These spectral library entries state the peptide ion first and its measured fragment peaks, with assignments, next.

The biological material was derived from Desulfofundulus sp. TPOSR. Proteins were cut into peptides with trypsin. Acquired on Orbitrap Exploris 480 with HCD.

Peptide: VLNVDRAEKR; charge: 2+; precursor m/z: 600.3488
129.103 15
175.120 80 y1
185.165 19 a2
186.125 3
213.161 9 b2
272.173 8
303.215 96 y2
327.207 8 b3
330.202 55 y5²⁺
485.281 4 y4-H2O
485.758 17 y8-NH3²⁺
494.271 8 y8²⁺
503.293 7 y4
541.297 5 b5
542.300 13 y9-NH3²⁺
550.815 6 y9²⁺
570.331 11
579.335 6
582.339 5
582.839 7
583.323 6
591.343 34 parent-H2O²⁺
591.836 82 parent-NH3²⁺
642.368 4 y5-NH3
659.394 9 y5
697.402 5 b6
757.400 11 y6-NH3
813.430 4
828.437 4
829.461 4
830.457 9
856.481 7
869.485 15 a8
897.482 100 b8
914.508 4
927.494 8
953.479 4
970.512 23 y8-NH3
1025.577 70 b9
1043.592 7
Est. probability: 99%